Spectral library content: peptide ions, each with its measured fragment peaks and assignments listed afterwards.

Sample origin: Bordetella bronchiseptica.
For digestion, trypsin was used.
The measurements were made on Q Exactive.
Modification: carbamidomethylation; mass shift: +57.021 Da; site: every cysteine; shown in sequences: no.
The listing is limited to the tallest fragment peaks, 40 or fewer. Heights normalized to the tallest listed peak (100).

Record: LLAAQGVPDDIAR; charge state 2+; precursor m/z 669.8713
1. m/z 101.071: 17 "Q immonium"
2. m/z 110.072: 8
3. m/z 115.087: 7 "internal-AA-CO"
4. m/z 120.081: 8
5. m/z 129.102: 32
6. m/z 136.076: 11
7. m/z 143.081: 14 "internal-AA"
8. m/z 147.113: 5
9. m/z 175.119: 22 "y1"
10. m/z 185.128: 10 "internal-LA"
11. m/z 186.087: 8 "internal-QG"
12. m/z 199.180: 79 "a2"
13. m/z 200.103: 14 "internal-AQ"
14. m/z 227.175: 79 "b2"
15. m/z 232.140: 10
16. m/z 244.166: 6
17. m/z 246.156: 6 "y2"
18. m/z 256.165: 9 "internal-LAA"
19. m/z 257.124: 10 "internal-AQG"
20. m/z 271.140: 12 "internal-AAQ"
21. m/z 285.155: 7 "internal-QGV"
22. m/z 298.212: 38 "b3"
23. m/z 328.113: 11 "internal-PDD"
24. m/z 328.160: 8 "internal-AAQG"
25. m/z 359.239: 31 "y3"
26. m/z 369.251: 7 "b4"
27. m/z 384.224: 5 "internal-LAAQ"
28. m/z 474.266: 27 "y4"
29. m/z 572.277: 11
30. m/z 675.364: 8
31. m/z 686.345: 100 "y6"
32. m/z 785.414: 14 "y7"
33. m/z 788.451: 6
34. m/z 842.435: 67 "y8"
35. m/z 873.418: 7
36. m/z 953.469: 20 "y9-NH3"
37. m/z 970.494: 20 "y9"
38. m/z 993.514: 6
39. m/z 1041.530: 26 "y10"
40. m/z 1112.567: 30 "y11"
Conf.: 99%

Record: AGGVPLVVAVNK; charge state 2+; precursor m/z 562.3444
1. m/z 101.071: 11 "a2"
2. m/z 104.420: 6
3. m/z 120.081: 28
4. m/z 129.066: 33 "b2"
5. m/z 129.102: 100 "y1-H2O"
6. m/z 130.086: 7 "y1-NH3"
7. m/z 136.075: 21
8. m/z 141.065: 12
9. m/z 143.117: 7
10. m/z 147.113: 12 "y1"
11. m/z 171.113: 8
12. m/z 173.128: 15
13. m/z 175.119: 14
14. m/z 183.112: 6
15. m/z 183.149: 47
16. m/z 186.087: 88 "b3"
17. m/z 186.123: 18
18. m/z 211.144: 58
19. m/z 214.118: 6 "internal-GGV"
20. m/z 226.118: 7
21. m/z 233.165: 7
22. m/z 244.129: 6 "y2-NH3"
23. m/z 257.160: 92 "a4"
24. m/z 261.155: 29 "y2"
25. m/z 270.180: 10 "internal-VVA"
26. m/z 285.156: 12 "b4"
27. m/z 310.212: 44 "internal-VPL"
28. m/z 360.224: 15 "y3"
29. m/z 381.247: 9
30. m/z 381.287: 8
31. m/z 409.280: 24 "internal-VPLV"
32. m/z 431.259: 24 "y4"
33. m/z 452.321: 8
34. m/z 480.317: 40 "internal-PLVVA"
35. m/z 530.329: 23 "y5"
36. m/z 579.391: 14
37. m/z 629.397: 28 "y6"
38. m/z 680.292: 7
39. m/z 742.478: 12 "y7"
40. m/z 839.534: 56 "y8"
Conf.: 99%

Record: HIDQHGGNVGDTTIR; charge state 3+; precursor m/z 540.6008
1. m/z 101.072: 14 "Q immonium"
2. m/z 110.072: 100 "H immonium"
3. m/z 115.087: 14
4. m/z 129.103: 13 "internal-VG-CO"
5. m/z 130.087: 5
6. m/z 143.082: 11
7. m/z 157.097: 9 "internal-VG"
8. m/z 159.113: 30
9. m/z 175.119: 16 "y1"
10. m/z 178.134: 5
11. m/z 187.108: 9
12. m/z 223.156: 22 "a2"
13. m/z 228.135: 5
14. m/z 251.151: 12 "b2"
15. m/z 262.152: 8
16. m/z 272.125: 6
17. m/z 346.183: 4
18. m/z 348.168: 5 "b3-H2O"
19. m/z 366.177: 5 "b3"
20. m/z 388.118: 4
21. m/z 391.193: 6
22. m/z 461.211: 7
23. m/z 490.304: 17 "y4"
24. m/z 491.300: 5
25. m/z 494.233: 14 "b4"
26. m/z 560.282: 6
27. m/z 601.372: 4
28. m/z 605.318: 4 "y5"
29. m/z 634.273: 4
30. m/z 637.292: 5
31. m/z 644.320: 4
32. m/z 662.349: 16 "y6"
33. m/z 672.328: 5
34. m/z 702.346: 6
35. m/z 744.389: 4 "y7-NH3"
36. m/z 748.329: 4
37. m/z 766.340: 5
38. m/z 830.395: 6
39. m/z 979.462: 5
40. m/z 989.505: 11 "y10"
Conf.: 99%

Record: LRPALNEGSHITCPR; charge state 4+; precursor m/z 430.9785
1. m/z 102.056: 18 "E immonium"
2. m/z 104.586: 19
3. m/z 110.072: 100 "H immonium"
4. m/z 115.087: 24
5. m/z 116.071: 38
6. m/z 129.103: 26
7. m/z 141.103: 54 "internal-PA-CO"
8. m/z 143.082: 24
9. m/z 143.118: 25
10. m/z 157.134: 20
11. m/z 158.092: 23 "y1-NH3"
12. m/z 161.092: 16
13. m/z 169.098: 27 "internal-PA"
14. m/z 171.077: 44
15. m/z 175.119: 74 "y1"
16. m/z 187.145: 42
17. m/z 189.087: 20
18. m/z 201.123: 24
19. m/z 242.114: 41
20. m/z 253.166: 79 "b2-NH3"
21. m/z 255.146: 40 "y2-NH3"
22. m/z 270.193: 34 "b2"
23. m/z 272.171: 28 "y2"
24. m/z 410.288: 58 "a4"
25. m/z 438.283: 96 "b4"
26. m/z 501.316: 55
27. m/z 513.241: 21
28. m/z 516.318: 25
29. m/z 523.373: 29 "a5"
30. m/z 533.251: 84 "y4"
31. m/z 551.367: 20 "b5"
32. m/z 576.356: 18
33. m/z 600.383: 27
34. m/z 645.345: 38 "b12++"
35. m/z 646.339: 76 "y5"
36. m/z 671.421: 47
37. m/z 691.376: 34
38. m/z 746.405: 42
39. m/z 762.419: 33
40. m/z 783.392: 20 "y6"
Conf.: 99%

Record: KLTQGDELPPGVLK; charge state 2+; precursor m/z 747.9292
1. m/z 101.072: 10 "Q immonium"
2. m/z 102.055: 6 "E immonium"
3. m/z 104.437: 7
4. m/z 104.444: 6
5. m/z 110.072: 31
6. m/z 119.082: 7
7. m/z 120.081: 25
8. m/z 127.087: 7 "internal-PG-CO"
9. m/z 129.102: 100 "y1-H2O"
10. m/z 130.087: 23 "y1-NH3"
11. m/z 136.076: 15
12. m/z 141.102: 8
13. m/z 147.113: 36 "y1"
14. m/z 155.081: 8 "internal-PG"
15. m/z 175.119: 24
16. m/z 185.129: 9
17. m/z 212.103: 8 "internal-TQ-H2O"
18. m/z 213.161: 7 "internal-VL"
19. m/z 230.113: 12 "internal-TQ"
20. m/z 242.186: 13 "b2"
21. m/z 252.134: 13 "internal-PPG"
22. m/z 254.150: 7 "internal-PGV"
23. m/z 260.197: 30 "y2"
24. m/z 323.208: 8
25. m/z 351.202: 13 "internal-PPGV"
26. m/z 417.779: 6
27. m/z 435.236: 14
28. m/z 464.288: 8 "internal-PPGVL"
29. m/z 482.300: 7
30. m/z 513.341: 17 "y5"
31. m/z 592.380: 10
32. m/z 610.393: 77 "y6"
33. m/z 723.476: 8 "y7"
34. m/z 772.388: 7 "b7"
35. m/z 857.462: 8
36. m/z 885.467: 28 "b8"
37. m/z 1024.573: 19 "y10"
38. m/z 1136.597: 7 "b11"
39. m/z 1235.663: 10 "b12"
40. m/z 1253.660: 11
Conf.: 99%